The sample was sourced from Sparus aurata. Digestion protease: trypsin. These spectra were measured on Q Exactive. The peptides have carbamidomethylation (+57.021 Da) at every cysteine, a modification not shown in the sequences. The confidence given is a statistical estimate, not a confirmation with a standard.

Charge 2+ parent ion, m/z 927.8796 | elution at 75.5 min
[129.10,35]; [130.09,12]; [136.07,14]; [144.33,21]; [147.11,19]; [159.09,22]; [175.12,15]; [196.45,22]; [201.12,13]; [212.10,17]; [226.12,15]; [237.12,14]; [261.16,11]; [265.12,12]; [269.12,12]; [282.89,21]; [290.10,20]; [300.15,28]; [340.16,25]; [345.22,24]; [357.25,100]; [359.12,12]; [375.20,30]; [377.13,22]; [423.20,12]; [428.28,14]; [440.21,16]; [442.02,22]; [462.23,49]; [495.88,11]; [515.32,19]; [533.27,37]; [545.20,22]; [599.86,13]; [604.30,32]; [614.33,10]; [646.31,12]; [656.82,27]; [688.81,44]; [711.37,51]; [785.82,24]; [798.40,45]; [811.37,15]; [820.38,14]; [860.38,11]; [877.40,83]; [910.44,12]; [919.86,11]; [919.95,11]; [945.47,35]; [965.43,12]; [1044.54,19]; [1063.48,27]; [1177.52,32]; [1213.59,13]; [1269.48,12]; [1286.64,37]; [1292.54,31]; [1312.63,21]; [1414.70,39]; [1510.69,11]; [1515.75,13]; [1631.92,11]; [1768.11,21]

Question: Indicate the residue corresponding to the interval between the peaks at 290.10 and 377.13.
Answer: The gap amounts to 87.03; the matching residue is serine (S) at residue mass 87.03.

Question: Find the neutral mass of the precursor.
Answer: Take the m/z, subtract 1.00728, multiply what remains by 2, and you get 1853.745 Da.

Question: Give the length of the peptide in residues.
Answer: It contains 17 residues.

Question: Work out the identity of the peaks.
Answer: 129.10 is y1-H2O, 130.09 is y1-NH3, 147.11 is y1, 159.09 is immonium W, 261.16 is y2, 290.10 is b3, 359.12 is b4-H2O, 375.20 is y3, 377.13 is b4, 462.23 is y4, 533.27 is y5, 545.20 is b5-H2O, 604.30 is y6, 820.38 is y8, 860.38 is y9-NH3, 877.40 is y9, 1063.48 is y10, 1177.52 is y11, 1292.54 is y12

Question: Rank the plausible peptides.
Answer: SSDSWDNWGSEAASNNK [99%]

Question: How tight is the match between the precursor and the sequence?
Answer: We calculate m/z 927.8799, so the error is -0.3 ppm.

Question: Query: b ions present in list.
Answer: b3 and b4.

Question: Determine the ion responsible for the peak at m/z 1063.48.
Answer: m/z 1063.48: y10, the last 10 residues (WGSEAASNNK), charge 1+.